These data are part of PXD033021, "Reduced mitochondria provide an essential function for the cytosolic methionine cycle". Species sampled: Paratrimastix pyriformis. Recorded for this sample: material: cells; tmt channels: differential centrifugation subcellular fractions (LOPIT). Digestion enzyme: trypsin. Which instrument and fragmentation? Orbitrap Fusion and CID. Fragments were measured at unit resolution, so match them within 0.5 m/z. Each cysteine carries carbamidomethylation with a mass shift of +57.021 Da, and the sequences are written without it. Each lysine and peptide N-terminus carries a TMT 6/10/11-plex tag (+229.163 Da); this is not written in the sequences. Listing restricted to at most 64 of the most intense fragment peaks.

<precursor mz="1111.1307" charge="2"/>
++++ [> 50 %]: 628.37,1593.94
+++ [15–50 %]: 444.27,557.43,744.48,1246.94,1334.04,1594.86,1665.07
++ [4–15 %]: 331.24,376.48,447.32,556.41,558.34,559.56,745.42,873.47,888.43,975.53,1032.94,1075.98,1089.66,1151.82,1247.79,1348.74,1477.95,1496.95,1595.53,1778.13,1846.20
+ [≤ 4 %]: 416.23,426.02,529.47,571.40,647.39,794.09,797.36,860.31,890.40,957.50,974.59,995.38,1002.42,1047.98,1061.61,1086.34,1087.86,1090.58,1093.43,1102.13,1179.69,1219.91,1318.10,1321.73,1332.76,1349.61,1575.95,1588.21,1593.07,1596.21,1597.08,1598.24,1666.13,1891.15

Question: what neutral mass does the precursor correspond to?
2220.247 Da, the result of (m/z minus 1.00728) times 2.

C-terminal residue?
K (lysine).

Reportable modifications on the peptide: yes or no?
No.

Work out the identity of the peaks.
376.48 [y1 +K]; 447.32 [y2 +A]; 647.39 [y4 +SL]; 744.48 [y5 +P]; 873.47 [y6 +E]; 1002.42 [y7 +E]; 1246.94 [y9 +PF]; 1334.04 [y10 +S]; 1496.95 [y11 +Y]; 1593.94 [y12 +P]; 797.36 [y12^2]; 1665.07 [y13 +A]; 1778.13 [y14 +L]; 1891.15 [y15 +L]; 331.24 [b1 +T]; 444.27 [b2 +L]; 557.43 [b3 +L]; 628.37 [b4 +A]; 888.43 [b6 +PY]; 975.53 [b7 +S]; 1219.91 [b9 +PF]; 1348.74 [b10 +E]; 1477.95 [b11 +E]; 1846.20 [b15]; 1575.95 [y12-18]; 957.50 [b7-18]; 416.23 [a2]; 529.47 [a3]; 1102.13 [parent-18^2]; 558.34 [b3 13C]; 745.42 [y5 13C]; 1247.79 [y9 13C]; 1349.61 [b10 13C]; 1594.86 [y12 13C]; 1666.13 [y13 13C]

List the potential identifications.
TLLAPYSPFEEPSLAK (confidence 99%)

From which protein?
Uncharacterized protein (PAPYR_4674, A0ABQ8UJG4), residues 72 to 87.

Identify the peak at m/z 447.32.
m/z 447.32, ion y2, the last 2 residues (AK), charge 1+.

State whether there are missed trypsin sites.
The peptide contains none.

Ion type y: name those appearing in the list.
y1, y2, y4, y5, y6, y7, y9, y10, y11, y12, y13, y14 and y15.